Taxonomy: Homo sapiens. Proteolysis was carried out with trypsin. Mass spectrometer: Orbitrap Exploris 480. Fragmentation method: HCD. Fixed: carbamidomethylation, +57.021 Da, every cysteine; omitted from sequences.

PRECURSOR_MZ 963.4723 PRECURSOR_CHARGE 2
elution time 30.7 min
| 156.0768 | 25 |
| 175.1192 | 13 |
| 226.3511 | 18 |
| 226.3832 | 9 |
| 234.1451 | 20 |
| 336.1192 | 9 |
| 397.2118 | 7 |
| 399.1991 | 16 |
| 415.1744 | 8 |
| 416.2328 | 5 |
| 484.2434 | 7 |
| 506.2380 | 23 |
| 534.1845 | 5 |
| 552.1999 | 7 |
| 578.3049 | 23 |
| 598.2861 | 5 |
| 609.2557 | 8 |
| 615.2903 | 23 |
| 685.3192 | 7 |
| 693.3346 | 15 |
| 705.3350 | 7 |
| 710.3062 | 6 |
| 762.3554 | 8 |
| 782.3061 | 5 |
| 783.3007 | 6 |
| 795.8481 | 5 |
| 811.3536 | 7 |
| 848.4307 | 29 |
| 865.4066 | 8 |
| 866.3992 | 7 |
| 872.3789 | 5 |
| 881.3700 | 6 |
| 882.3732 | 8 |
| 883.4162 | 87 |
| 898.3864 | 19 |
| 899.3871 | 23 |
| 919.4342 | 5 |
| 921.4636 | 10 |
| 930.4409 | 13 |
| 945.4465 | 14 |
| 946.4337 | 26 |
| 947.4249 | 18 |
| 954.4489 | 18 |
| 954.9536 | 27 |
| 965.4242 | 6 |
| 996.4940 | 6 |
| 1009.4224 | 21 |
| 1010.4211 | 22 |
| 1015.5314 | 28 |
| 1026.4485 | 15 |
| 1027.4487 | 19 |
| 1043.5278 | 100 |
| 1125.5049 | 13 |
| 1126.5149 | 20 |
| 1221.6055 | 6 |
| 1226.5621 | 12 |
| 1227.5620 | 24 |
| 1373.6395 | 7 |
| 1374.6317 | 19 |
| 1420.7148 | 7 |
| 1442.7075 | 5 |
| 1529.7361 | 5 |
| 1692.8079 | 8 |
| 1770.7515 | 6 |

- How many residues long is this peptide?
  18 amino acid residues.

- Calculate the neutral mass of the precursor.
  Evaluating 2 × (m/z − 1.00728) gives 1924.930 Da.

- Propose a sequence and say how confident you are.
  RFSDQAGPAIPTSNSYSK [firm, 99%]

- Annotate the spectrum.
  y2 at 234.1451; y3 at 397.2118; y4 at 484.2434; b4 at 506.2380; y5 at 598.2861; y6 at 685.3192; b6 at 705.3350; b7 at 762.3554; y8-H2O at 865.4066; y8-NH3 at 866.3992; y8 at 883.4162; b9 at 930.4409; precursor-NH3++ at 954.9536; y9 at 996.4940; a10 at 1015.5314; b10 at 1043.5278; y12 at 1221.6055; y14 at 1420.7148; b14 at 1442.7075; b15 at 1529.7361; b16 at 1692.8079

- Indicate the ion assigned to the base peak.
  m/z 1043.5278, ion b10, the first 10 residues (RFSDQAGPAI), charge 1+.